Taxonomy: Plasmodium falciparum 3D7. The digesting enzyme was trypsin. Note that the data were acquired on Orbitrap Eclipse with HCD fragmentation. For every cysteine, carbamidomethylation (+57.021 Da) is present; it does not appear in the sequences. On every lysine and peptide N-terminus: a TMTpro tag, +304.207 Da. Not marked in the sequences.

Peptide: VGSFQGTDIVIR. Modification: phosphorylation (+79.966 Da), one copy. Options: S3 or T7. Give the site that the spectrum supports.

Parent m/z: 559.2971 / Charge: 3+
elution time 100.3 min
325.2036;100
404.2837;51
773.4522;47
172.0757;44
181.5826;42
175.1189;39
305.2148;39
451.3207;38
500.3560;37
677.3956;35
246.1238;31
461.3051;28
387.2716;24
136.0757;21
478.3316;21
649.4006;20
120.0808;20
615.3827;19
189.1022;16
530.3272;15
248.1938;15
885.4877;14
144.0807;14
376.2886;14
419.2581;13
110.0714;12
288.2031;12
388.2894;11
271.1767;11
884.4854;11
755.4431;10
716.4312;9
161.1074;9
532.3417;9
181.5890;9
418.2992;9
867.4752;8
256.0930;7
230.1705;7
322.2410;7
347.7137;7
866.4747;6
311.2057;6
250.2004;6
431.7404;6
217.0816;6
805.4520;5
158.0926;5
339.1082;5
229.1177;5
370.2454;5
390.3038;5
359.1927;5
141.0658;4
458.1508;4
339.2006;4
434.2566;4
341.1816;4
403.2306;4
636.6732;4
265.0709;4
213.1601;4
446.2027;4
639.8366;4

Take y6 at 716.4312 and y7 at 773.4522: this evidence fits S3 and not T7. The modification resides on S3; written in full, VGS[+79.9663]FQGTDIVIR.

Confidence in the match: 99%
Annotated peaks: imm F (120.0808), y1-NH3 (158.0926), y1 (175.1189), y2-NH3 (271.1767), y2 (288.2031), whole tag (305.2148), y3-NH3 (370.2454), a1 (376.2886), y3 (387.2716), b1 (404.2837), b2 (461.3051), y4 (500.3560), b3-H3PO4 (530.3272), y5 (615.3827), b4-H3PO4 (677.3956), y6 (716.4312), y7-H2O (755.4431), y7 (773.4522), b5-H3PO4 (805.4520), y8-NH3 (884.4854)